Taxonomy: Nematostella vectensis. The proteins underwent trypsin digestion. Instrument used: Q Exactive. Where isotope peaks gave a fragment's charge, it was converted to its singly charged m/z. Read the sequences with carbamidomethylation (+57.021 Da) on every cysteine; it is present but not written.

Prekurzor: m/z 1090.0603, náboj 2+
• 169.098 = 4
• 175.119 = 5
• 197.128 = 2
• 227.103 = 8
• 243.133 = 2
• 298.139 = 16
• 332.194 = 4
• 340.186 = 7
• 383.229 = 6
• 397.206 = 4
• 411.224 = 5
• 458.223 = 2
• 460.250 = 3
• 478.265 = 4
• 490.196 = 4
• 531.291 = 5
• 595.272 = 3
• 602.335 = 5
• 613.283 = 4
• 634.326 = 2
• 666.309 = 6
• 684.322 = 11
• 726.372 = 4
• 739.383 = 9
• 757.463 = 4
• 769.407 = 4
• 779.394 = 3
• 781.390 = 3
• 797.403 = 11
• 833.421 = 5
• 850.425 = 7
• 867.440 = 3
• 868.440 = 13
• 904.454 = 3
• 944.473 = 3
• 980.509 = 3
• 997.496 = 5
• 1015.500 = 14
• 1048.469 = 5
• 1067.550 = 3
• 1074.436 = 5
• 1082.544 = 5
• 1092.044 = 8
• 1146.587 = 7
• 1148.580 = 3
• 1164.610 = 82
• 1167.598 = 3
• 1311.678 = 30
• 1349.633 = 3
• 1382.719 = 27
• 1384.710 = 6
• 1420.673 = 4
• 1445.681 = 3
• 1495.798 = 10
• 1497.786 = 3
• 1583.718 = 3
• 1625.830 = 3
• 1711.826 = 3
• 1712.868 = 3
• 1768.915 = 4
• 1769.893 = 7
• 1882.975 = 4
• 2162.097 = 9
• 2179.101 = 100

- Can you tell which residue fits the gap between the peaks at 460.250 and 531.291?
  Difference 71.041, in line with alanine (A) (residue mass 71.037).

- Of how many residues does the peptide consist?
  Its length is 21 residues.

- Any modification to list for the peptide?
  Negative.

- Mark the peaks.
  332.19 [y3 +ANK] | 460.25 [y4 +Q] | 531.29 [y5 +A] | 739.38 [y7 +HA] | 867.44 [y8 +Q] | 1067.55 [y10 +SL] | 1164.61 [y11 +P] | 1311.68 [y12 +F] | 1382.72 [y13 +A] | 1495.80 [y14 +I] | 1768.92 [y17 +GSE] | 169.10 [b2 +AP] | 298.14 [b3 +E] | 411.22 [b4 +I] | 684.32 [b7 +GSE] | 797.40 [b8 +I] | 868.44 [b9 +A] | 1015.50 [b10 +F] | 1146.59 [y11-H2O] | 666.31 [b7-H2O] | 779.39 [b8-H2O] | 850.43 [b9-H2O] | 997.50 [b10-H2O] | 383.23 [a4] | 769.41 [a8] | 2179.10 [prec] | 227.10 [internal-PE] | 243.13 [internal-EI] | 340.19 [internal-PEI] | 397.21 [internal-PEIG] | 613.28 [internal-PEIGSE] | 634.33 [internal-PSLQHA]

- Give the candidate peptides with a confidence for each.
  APEIGSEIAFPSLQHAAQANK, probability 99%